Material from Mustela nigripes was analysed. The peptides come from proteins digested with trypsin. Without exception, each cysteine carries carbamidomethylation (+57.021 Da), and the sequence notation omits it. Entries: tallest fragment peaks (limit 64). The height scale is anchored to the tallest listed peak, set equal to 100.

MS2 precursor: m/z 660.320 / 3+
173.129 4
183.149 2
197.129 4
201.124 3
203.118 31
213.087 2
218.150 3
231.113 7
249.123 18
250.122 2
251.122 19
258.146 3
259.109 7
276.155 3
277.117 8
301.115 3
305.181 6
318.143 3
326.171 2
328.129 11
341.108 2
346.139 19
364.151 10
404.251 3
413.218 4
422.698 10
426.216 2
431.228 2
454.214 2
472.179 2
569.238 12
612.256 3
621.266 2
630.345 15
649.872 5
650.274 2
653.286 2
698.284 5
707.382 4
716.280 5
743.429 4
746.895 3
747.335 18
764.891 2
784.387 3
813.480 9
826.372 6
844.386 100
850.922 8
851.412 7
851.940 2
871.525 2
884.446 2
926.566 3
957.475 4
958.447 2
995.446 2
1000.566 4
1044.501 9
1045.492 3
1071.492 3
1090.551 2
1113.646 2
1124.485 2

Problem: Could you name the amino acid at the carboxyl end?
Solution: Lysine, written K.

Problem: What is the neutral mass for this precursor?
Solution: 1977.938 Da; that is (m/z − 1.00728) times 3.

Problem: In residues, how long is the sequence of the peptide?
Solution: It contains 18 residues.

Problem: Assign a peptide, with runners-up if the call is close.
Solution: FMGDDDGQLEKLPEVSAK (prob. 99%)

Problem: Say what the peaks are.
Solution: y2-NH3 (201.124); y2 (218.150); a2 (251.122); y5-H2O 2+ (258.146); y3 (305.181); y4 (404.251); y6 (630.345); y12 2+ (649.872); y13 2+ (707.382); y7 (743.429); y14 2+ (764.891); y16 2+ (850.922); y8 (871.525); y9 (1000.566); y10 (1113.646)

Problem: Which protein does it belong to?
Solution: A-kinase anchor protein 4 (AKAP4, A0A8U0MUB6, Mustela putorius), residues 786 to 803.

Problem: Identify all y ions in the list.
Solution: y2, y3, y4, y6, y7, y8, y9, y10, y12, y13, y14 and y16.